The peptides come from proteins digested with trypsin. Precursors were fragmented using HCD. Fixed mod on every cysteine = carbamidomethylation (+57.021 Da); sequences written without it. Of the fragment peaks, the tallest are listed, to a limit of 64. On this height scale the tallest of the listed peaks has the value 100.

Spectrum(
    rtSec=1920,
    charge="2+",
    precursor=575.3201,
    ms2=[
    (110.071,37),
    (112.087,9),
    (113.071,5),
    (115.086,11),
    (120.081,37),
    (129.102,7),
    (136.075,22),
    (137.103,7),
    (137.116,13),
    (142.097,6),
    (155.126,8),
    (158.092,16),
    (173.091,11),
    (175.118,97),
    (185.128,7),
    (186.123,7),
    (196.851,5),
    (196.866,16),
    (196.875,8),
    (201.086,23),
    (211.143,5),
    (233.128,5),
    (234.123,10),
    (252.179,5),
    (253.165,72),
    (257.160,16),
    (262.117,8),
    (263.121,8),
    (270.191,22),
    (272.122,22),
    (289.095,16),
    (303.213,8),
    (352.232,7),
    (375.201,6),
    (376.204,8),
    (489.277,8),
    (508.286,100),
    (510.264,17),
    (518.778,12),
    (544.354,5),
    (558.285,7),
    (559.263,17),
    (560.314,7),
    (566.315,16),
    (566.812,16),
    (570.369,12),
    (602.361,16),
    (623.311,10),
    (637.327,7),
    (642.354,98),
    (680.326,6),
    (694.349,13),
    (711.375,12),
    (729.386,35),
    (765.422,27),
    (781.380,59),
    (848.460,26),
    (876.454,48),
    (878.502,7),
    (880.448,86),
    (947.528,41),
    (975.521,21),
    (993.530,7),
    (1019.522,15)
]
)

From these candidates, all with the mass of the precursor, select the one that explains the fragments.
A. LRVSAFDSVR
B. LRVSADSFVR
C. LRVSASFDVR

Option B. Series b and y, matched ions: 9 for A, 12 for B and 9 for C.

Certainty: 0.99
Interpreted peaks:
* 112.087 = imm. R-NH3
* 120.081 = imm. F
* 158.092 = y1-NH3
* 175.118 = y1
* 252.179 = b2-H2O
* 253.165 = b2-NH3
* 257.160 = y2-NH3
* 270.191 = b2
* 352.232 = b3-NH3
* 508.286 = y4
* 510.264 = y9-NH3^2+
* 518.778 = y9^2+
* 566.315 = prec-H2O^2+
* 566.812 = prec-NH3^2+
* 623.311 = y5
* 642.354 = b6
* 694.349 = y6
* 711.375 = b7-H2O
* 729.386 = b7
* 781.380 = y7
* 848.460 = a8
* 876.454 = b8
* 880.448 = y8
* 947.528 = a9
* 975.521 = b9
* 1019.522 = y9-NH3